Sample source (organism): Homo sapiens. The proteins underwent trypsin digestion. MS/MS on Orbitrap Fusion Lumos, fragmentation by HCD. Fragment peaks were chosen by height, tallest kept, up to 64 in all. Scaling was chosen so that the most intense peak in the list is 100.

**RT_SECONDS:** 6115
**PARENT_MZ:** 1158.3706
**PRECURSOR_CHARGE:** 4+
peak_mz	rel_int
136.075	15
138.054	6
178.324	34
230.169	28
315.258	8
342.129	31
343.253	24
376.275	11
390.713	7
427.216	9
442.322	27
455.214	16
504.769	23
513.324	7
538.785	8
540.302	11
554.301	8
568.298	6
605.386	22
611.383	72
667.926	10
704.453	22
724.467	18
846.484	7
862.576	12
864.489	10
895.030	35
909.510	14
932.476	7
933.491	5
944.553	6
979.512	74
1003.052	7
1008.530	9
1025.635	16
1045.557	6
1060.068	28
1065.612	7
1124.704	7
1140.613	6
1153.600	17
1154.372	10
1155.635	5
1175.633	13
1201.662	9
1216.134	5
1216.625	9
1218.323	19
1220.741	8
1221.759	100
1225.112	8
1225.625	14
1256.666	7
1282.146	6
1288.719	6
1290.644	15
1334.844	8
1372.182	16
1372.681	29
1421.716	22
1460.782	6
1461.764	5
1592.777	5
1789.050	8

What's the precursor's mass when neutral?
Subtract 1.00728 from the m/z and multiply the result by 4: 4629.453 Da.

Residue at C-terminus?
Lysine (K)

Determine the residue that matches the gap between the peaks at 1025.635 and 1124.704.
The gap amounts to 99.069; the matching residue is valine (V) at residue mass 99.068.

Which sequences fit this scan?
  [+229.1629]-LVYVC[+57.0215]DPVLGDK[+229.1629]WDGEGSMYVPEDLLPVYK[+229.1629]EK[+229.1629], probability 99%

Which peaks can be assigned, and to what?
136.075 → imm(Y)
230.169 → whole tag
315.258 → a1
342.129 → internal PED
343.253 → b1
376.275 → y1
442.322 → b2
455.214 → internal PEDL
513.324 → y4++
568.298 → internal PEDLL
605.386 → b3
611.383 → y6++
667.926 → y7++
704.453 → b4
724.467 → y8++
862.576 → y3
864.489 → b5
895.030 → y11++
909.510 → b12++
979.512 → b6
1025.635 → y4
1060.068 → b14++
1124.704 → y5
1175.633 → b8
1221.759 → y6
1256.666 → y18++
1282.146 → b19-NH3++
1288.719 → b9
1290.644 → b19++
1334.844 → y7
1372.182 → b20++
1372.681 → b20++ 13C
1421.716 → b21++
1789.050 → y11

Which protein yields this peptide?
Pyridoxal kinase (PDXK, O00764), residues 108 to 139.

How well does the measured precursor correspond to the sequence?
The computed m/z is 1158.3713; the error is therefore -0.6 ppm.